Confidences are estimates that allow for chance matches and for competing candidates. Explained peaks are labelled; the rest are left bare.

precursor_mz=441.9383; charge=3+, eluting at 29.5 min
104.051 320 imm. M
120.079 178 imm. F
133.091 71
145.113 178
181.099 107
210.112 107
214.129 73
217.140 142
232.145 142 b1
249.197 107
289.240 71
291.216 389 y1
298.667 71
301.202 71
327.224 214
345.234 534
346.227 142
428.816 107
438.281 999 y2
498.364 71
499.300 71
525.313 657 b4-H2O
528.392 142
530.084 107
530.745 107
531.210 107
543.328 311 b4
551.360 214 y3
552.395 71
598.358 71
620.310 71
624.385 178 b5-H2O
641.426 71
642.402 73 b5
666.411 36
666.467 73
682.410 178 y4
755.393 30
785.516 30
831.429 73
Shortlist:
#1 [+144.1021]-SIPTVMIFK[+144.1021] (99%)
Modifications: an iTRAQ 4-plex tag on the N-terminus and an iTRAQ 4-plex tag on K9 | Chemical formula: C57[13C]6H106N12[15N]2O14S | Precursor error: +4.2 ppm | Cleavages seen: 6 of 8 | Neutral mass: 1322.793 Da

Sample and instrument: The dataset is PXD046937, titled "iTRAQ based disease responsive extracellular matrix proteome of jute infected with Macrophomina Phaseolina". Origin (species): Corchorus olitorius. The sample: run type: fraction series; material: seedling extracellular matrix; extract: CaCl2-extracted cell wall proteins; itraq mix: uninfected control (114), Macrophomina phaseolina infected 24 h (115), 48 h (116), 96 h (117); fraction: SCX fraction 1. Digestion enzyme: trypsin. Instrument = TripleTOF 6600.